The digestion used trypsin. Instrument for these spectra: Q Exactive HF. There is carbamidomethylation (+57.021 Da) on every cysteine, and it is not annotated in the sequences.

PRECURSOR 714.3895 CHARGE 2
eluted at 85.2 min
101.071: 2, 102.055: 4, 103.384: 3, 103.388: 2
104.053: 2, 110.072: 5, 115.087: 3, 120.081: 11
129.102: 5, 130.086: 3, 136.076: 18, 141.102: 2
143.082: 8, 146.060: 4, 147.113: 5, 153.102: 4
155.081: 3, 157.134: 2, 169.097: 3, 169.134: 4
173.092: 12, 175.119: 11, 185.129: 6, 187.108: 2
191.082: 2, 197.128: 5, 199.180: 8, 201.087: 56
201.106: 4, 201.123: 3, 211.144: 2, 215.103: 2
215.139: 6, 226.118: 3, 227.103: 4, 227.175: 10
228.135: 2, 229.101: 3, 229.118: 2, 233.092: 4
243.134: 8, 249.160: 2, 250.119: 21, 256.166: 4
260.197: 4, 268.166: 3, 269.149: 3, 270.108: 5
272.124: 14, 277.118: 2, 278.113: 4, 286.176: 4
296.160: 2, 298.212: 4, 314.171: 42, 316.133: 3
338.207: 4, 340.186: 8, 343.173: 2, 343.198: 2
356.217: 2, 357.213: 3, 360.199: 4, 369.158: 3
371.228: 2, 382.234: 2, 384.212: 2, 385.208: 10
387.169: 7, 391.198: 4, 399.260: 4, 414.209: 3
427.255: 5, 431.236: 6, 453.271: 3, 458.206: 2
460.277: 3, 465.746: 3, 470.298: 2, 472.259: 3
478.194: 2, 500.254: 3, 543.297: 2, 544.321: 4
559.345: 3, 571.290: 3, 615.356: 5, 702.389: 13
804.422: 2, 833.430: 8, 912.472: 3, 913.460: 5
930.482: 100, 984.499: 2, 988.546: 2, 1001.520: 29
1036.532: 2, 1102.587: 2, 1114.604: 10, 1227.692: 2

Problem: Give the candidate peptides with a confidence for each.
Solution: AELLAPMSAIAGQR (confident, 99%)

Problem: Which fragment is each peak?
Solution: {"y1": 175.119, "y3": 360.199, "y4": 431.236, "y5": 544.321, "y6": 615.356, "y7": 702.389, "y8": 833.430, "y9": 930.482, "y9^2": 465.746, "y10": 1001.520, "y11": 1114.604, "y12": 1227.692, "b2": 201.087, "b3": 314.171, "b4": 427.255, "y3-NH3": 343.173, "y4-NH3": 414.209, "y9-H2O": 912.472, "y9-NH3": 913.460, "y10-NH3": 984.499, "b3-H2O": 296.160, "a2": 173.092, "a3": 286.176, "a4": 399.260, "int. AP-CO": 141.102, "int. LA-CO": 157.134, "int. AP": 169.097, "int. LA": 185.129, "int. LL-CO": 199.180, "int. PM-CO": 201.106, "int. EL-CO": 215.139, "int. LL": 227.175, "int. PM": 229.101, "int. EL": 243.134, "int. AIA": 256.166, "int. LLA": 298.212, "int. PMS": 316.133, "int. ELL-H2O": 338.207, "int. SAIA": 343.198, "int. ELL": 356.217, "int. APMS": 387.169, "int. PMSAI": 500.254, "int. PMSAIA": 571.290, "imm Q": 101.071, "imm E": 102.055, "imm M": 104.053}
Likely also present: NYLSNFEVAEIK, 2+, precursor 713.86. Ions: y1 147.113, y2 260.197, b2 278.113, b3 391.198, y4 460.277, y5 559.345, y9 1036.532